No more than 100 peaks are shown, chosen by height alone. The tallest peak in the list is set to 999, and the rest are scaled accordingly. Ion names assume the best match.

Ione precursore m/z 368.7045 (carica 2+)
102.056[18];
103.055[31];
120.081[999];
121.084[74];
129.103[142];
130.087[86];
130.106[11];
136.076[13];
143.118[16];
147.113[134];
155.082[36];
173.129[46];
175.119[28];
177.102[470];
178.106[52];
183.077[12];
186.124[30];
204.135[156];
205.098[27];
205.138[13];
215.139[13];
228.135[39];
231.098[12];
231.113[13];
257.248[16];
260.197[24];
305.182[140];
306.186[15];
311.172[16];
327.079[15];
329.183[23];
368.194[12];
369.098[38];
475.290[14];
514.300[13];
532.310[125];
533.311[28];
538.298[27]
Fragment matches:
- y1 +K, 147.11
- y2 +G, 204.14
- y3 +T, 305.18
- y5 +GL, 475.29
- y6 +G, 532.31
- b2 +GF, 205.10
- y1-H2O, 129.10
- y1-NH3, 130.09
- y2-H2O, 186.12
- y6-H2O, 514.30
- a2, 177.10
- int. LT, 215.14
- int. GGL, 228.14
- int. GGLT, 329.18
- imm. F, 120.08
- imm. F isotope, 121.08
- y1-H2O isotope, 130.11
- a2 isotope, 178.11
- y2 isotope, 205.14
- y3 isotope, 306.19
- y6 isotope, 533.31
First choice: GFGGLTGK
Probability correct: 0.98
Modifications: none
Molecular formula: C33H53N9O10
Calculated mass: 735.3915 Da
Share of listed intensity explained: 87%
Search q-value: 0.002
Source protein: Proteoglycan 4 (Prg4, Q9JM99)
Residues: 884-891
Protein's organism: Mus musculus
Measured neutral mass: 735.394 Da
Stretches of unproven order: G1-F2, G4-L5

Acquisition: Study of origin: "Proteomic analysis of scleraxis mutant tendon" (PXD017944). The sample analysed here came from Mus musculus. The study asks how the tendon lineage factor scleraxis modulates tendon cell activity during growth. Plantaris tendons from wild type and scleraxis mutant mice were collected after 7 and 14 days of mechanical overload (n=4 per group) and analysed by label-free proteomics. The digest was prepared with trypsin. Data acquired on Q Exactive.